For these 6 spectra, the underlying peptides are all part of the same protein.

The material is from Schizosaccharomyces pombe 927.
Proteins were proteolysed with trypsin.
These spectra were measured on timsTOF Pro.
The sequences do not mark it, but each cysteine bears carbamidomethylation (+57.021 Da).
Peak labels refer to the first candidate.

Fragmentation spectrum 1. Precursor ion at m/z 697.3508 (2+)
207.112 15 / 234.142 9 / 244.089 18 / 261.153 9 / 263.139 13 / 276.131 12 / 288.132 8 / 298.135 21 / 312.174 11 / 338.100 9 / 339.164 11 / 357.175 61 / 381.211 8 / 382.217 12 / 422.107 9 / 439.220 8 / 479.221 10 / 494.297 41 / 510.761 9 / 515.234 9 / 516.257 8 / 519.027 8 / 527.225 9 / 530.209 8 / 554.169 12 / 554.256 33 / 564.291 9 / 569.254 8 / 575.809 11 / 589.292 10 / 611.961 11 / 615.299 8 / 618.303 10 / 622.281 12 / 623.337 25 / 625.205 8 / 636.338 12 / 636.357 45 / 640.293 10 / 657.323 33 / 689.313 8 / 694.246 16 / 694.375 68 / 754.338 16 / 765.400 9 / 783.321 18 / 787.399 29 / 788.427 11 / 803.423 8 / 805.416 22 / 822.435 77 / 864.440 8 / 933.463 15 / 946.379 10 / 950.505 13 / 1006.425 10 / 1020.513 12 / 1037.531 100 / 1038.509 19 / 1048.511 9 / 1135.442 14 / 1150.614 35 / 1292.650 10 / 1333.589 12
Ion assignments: y2+ +SK (234.14), y3+ +F (381.21), y4+ +L (494.30), y5+ +E (623.34), y6+ +A (694.38), y7+ +Q (822.44), y8+ +Q (950.51), y9+ +S (1037.53), y10+ +I (1150.61), y10++ (575.81), b2+ +NE (244.09), b3+ +I (357.18), y7-NH3+ (805.42), y8-NH3+ (933.46), y9-NH3+ (1020.51), y9-NH3++ (510.76), b3-H2O+ (339.16), b5-H2O+ (554.26), b7-NH3+ (754.34)
Top hit: NEISQQAELFSK (prob. 99%)

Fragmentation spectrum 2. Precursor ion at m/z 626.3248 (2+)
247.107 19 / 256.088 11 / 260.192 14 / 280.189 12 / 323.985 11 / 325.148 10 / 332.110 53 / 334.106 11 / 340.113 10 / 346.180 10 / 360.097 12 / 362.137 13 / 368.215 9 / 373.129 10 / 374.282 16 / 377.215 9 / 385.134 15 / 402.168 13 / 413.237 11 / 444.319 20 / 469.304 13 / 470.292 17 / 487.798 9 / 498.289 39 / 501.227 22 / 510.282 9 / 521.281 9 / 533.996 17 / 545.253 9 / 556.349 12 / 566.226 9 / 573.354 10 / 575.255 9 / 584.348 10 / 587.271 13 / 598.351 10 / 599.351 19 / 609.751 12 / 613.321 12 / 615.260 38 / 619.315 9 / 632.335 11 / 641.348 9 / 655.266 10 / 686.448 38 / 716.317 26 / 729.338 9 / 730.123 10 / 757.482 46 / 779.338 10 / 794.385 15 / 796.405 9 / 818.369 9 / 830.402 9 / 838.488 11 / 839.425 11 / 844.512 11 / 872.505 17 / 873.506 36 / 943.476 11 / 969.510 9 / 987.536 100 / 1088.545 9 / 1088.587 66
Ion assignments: y2+ +LK (260.19), y4+ +AL (444.32), y5+ +E (573.35), y6+ +L (686.45), y7+ +A (757.48), y8+ +D (872.51), y9+ +D (987.54), y10+ +T (1088.59), y9-H2O+ (969.51), b2-H2O+ (247.11), b3-H2O+ (362.14), int. TDD (332.11)
Top hit: YTDDALEALLK (prob. 99%)

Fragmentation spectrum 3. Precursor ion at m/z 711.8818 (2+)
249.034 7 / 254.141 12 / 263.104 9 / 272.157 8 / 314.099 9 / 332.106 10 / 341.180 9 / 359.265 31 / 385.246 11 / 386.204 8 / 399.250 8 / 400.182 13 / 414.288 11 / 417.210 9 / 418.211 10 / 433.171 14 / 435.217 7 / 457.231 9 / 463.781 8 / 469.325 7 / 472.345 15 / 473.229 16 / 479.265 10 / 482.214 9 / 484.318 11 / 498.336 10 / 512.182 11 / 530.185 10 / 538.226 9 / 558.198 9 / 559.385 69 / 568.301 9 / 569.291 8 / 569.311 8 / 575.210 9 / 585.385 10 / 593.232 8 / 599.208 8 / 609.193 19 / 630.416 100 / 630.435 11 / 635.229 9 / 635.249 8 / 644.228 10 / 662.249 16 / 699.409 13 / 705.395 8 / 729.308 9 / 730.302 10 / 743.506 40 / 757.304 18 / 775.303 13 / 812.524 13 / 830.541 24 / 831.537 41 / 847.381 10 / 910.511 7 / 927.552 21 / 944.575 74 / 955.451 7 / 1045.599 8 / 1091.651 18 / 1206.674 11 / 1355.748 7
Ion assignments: y3+ +IVK (359.27), y4+ +L (472.35), y5+ +S (559.39), y6+ +A (630.42), y7+ +L (743.51), y8+ +S (830.54), y9+ +N (944.58), y10+ +F (1091.65), y11+ +D (1206.67), b3+ +ESD (332.11), y8-H2O+ (812.52), y9-NH3+ (927.55), y9-H2O++ (463.78), b3-H2O+ (314.10), b5-H2O+ (575.21), b6-H2O+ (662.25), int. DF (263.10), int. LASL (385.25), int. NSLA (386.20)
Top hit: ESDFNSLASLIVK (prob. 99%)

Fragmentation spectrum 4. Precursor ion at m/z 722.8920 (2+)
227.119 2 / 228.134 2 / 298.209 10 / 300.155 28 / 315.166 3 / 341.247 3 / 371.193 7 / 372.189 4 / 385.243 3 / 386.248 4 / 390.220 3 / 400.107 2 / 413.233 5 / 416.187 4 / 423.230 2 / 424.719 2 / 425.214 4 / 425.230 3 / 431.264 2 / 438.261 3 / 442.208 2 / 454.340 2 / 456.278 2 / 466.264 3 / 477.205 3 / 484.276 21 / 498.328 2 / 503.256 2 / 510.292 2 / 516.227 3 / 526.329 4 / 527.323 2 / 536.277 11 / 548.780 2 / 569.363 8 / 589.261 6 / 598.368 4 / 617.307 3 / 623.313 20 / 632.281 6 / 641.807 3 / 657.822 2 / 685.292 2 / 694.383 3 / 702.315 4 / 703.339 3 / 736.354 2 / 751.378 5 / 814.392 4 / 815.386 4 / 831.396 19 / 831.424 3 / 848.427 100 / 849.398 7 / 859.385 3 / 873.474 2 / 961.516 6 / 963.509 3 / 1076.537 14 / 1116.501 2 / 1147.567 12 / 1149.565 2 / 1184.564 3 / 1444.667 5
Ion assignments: y5+ (536.28), y6+ +S (623.31), y7+ +Q (751.38), y8+ +P (848.43), y8++ (424.72), y9+ +I (961.52), y10+ +D (1076.54), y11+ +A (1147.57), b3+ +ALL (298.21), b5+ +AD (484.28), y3-NH3+ (315.17), y4-NH3+ (372.19), y8-NH3+ (831.40), b5-H2O+ (466.26), a5+ (456.28), int. LAD (300.16)
Top hit: ALLADIPQSFGNAK (prob. 99%)

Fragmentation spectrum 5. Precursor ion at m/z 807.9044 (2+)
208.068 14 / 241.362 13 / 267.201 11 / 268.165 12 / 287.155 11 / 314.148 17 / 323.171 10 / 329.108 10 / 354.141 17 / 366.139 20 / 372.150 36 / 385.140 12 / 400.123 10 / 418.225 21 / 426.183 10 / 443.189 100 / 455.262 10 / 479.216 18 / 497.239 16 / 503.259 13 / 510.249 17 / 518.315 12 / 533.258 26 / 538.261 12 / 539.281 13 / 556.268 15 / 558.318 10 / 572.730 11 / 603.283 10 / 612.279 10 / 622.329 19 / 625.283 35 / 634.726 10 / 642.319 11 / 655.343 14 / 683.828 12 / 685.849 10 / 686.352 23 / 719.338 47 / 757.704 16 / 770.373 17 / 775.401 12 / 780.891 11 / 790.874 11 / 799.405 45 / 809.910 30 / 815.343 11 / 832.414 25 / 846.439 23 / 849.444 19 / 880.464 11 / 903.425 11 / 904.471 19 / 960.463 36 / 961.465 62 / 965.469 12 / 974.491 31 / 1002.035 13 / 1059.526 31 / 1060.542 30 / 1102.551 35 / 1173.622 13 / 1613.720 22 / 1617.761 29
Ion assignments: y4+ (418.23), y5+ +D (533.26), y9+ (960.46), y10+ +V (1059.53), y12++ +AL (622.33), y13++ +Q (686.35), b3+ +DQQ (372.15), b4+ +A (443.19), b5+ +L (556.27), b6+ +V (655.34), b7+ +D (770.37), b3-H2O+ (354.14), b5-H2O+ (538.26), prec-NH3++ (799.41)
Top hit: DQQALVDAQLDAEAK (prob. 99%)

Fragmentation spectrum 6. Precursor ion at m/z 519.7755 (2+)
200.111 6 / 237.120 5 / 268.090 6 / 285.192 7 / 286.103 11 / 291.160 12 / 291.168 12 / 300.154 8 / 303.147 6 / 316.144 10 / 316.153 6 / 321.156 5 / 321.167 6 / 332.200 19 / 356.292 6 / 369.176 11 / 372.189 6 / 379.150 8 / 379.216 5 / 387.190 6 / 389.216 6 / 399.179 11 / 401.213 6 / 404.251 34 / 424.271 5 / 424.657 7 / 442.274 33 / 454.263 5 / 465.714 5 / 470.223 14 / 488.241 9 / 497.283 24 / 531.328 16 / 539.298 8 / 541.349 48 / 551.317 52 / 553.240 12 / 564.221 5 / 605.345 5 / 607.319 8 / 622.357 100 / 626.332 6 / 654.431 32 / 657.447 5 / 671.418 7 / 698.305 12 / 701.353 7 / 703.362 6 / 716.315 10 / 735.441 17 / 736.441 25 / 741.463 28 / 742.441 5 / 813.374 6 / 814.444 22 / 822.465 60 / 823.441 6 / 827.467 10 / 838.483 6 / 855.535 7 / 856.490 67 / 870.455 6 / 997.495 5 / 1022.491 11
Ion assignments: y3+ +GSK (291.17), y4+ +L (404.25), y5+ +F (551.32), y6+ +A (622.36), y7+ +L (735.44), y8+ +S (822.47), b5+ (488.24), b3-H2O+ (286.10), b5-H2O+ (470.22), int. AFLG (389.22)
Top hit: DTSLAFLGSK (prob. 99%)

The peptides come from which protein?
eIF-2-alpha kinase activator gcn1 (gcn1, Q10105).